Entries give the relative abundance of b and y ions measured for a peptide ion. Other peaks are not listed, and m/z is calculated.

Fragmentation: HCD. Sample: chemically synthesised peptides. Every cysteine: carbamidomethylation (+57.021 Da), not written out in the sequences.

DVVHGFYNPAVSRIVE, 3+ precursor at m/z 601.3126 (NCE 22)
148.060|190 y1
215.103|20 b2
247.129|100 y2
351.711|50 y6^2
409.695|20 b7^2
435.756|830 y8^2
451.230|30 b4
466.717|330 b8^2
492.777|20 y9^2
508.251|10 b5
515.243|450 b9^2
516.314|60 y4
550.762|350 b10^2
600.296|70 b11^2
603.346|470 y5
655.320|60 b6
702.414|1000 y6
721.862|60 b13^2
773.452|160 y7
778.404|270 b14^2
794.418|10 y14^2
818.383|120 b7
827.939|280 b15^2
870.504|220 y8
932.426|760 b8
1100.516|70 b10

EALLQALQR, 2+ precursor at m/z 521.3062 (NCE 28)
175.119|80 y1
201.087|280 b2
303.178|130 y2
308.182|50 y5^2
314.171|270 b3
364.724|100 y6^2
416.262|180 y3
421.266|70 y7^2
427.255|40 b4
487.299|630 y4
555.314|20 b5
615.357|1000 y5
626.351|20 b6
728.441|560 y6
841.525|220 y7
912.562|10 y8

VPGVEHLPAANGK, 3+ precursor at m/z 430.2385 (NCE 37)
147.113|100 y1
197.128|40 b2
204.134|250 y2
254.150|190 b3
279.156|300 y6^2
310.164|20 b6^2
318.177|270 y3
353.218|10 b4
389.214|280 y4
404.227|30 y8^2
460.251|310 y5
468.749|10 y9^2
482.261|30 b5
518.283|20 y10^2
546.793|30 y11^2
557.304|1000 y6
595.320|10 y12^2
619.320|70 b6
670.388|110 y7
807.447|30 y8
936.490|10 y9

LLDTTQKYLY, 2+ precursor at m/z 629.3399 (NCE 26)
182.081|720 y1
227.175|420 b2
295.165|340 y2
342.202|170 b3
400.729|30 b7^2
443.250|100 b4
482.261|150 b8^2
538.803|110 b9^2
586.324|130 y4
672.356|70 b6
714.382|80 y5
800.451|140 b7
815.430|180 y6
916.477|260 y7
963.515|860 b8
1031.504|1000 y8
1076.599|530 b9
1144.589|120 y9

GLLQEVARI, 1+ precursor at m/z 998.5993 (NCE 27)
284.197|125 b3
288.203|62 y2
359.240|125 y3
412.255|125 b4
458.309|750 y4
541.298|500 b5
587.351|125 y5
640.366|375 b6
711.404|188 b7
828.494|188 y7
867.505|1000 b8

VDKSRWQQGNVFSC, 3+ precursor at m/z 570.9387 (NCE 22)
179.048|690 y1
215.103|10 b2
266.081|920 y2
413.149|110 y3
514.767|10 b8^2
600.299|90 b10^2
649.834|500 b11^2
723.368|1000 b12^2
766.884|600 b13^2

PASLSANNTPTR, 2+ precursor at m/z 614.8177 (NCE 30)
169.097|620 b2
175.119|50 y1
256.129|600 b3
369.213|130 b4
373.219|200 y3
456.245|80 b5
474.267|70 y4
487.257|50 y9^2
527.282|90 b6
588.310|150 y5
702.353|370 y6
773.390|420 y7
860.422|1000 y8
973.506|310 y9
1060.538|910 y10
1131.575|370 y11

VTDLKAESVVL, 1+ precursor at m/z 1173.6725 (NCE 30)
201.123|150 b2
316.150|1000 b3
429.234|470 b4
557.329|280 b5
628.366|900 b6
745.445|100 y7
757.409|750 b7
844.441|430 b8
858.529|110 y8
943.509|660 b9
1042.578|290 b10